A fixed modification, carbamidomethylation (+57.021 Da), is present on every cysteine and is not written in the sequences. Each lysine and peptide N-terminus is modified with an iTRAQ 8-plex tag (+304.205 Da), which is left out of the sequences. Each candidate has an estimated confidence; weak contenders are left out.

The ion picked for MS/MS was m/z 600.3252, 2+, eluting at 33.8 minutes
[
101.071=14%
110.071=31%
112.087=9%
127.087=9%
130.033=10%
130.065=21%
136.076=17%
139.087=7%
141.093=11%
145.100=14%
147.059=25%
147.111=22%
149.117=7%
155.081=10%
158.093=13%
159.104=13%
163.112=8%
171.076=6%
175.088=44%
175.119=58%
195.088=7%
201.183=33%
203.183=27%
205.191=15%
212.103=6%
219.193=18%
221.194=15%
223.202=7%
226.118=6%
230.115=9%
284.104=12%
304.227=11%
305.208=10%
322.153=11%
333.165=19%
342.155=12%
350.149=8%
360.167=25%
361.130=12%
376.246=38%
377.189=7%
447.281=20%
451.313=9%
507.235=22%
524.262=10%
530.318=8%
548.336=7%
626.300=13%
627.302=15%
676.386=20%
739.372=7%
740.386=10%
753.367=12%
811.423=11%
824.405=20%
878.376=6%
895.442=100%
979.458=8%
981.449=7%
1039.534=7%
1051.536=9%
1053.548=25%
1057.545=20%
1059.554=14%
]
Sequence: AATQFW[+15.9949]R - 75% / something unlisted - 25%
Ion assignments: {"175.119": "y1 +R", "377.189": "y2 +W[+15.9949]", "524.262": "y3 +F", "753.367": "y5 +TQ", "824.405": "y6 +A", "376.246": "b1 +A", "447.281": "b2 +A", "548.336": "b3 +T", "676.386": "b4 +Q", "158.093": "y1-NH3", "360.167": "y2-NH3", "507.235": "y3-NH3", "530.318": "b3-H2O", "101.071": "Q immonium", "112.087": "R-NH3 immonium"}

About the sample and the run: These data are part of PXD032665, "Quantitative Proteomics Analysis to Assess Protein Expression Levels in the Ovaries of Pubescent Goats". In terms of species, the sample is from Capra hircus. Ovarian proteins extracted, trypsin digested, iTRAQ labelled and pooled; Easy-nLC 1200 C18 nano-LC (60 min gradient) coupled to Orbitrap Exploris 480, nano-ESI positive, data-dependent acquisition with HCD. Sample details: strain: Anhui white goat; material: ovary; itraq mix: prepubertal and pubertal ovaries. Protease for the digest: trypsin.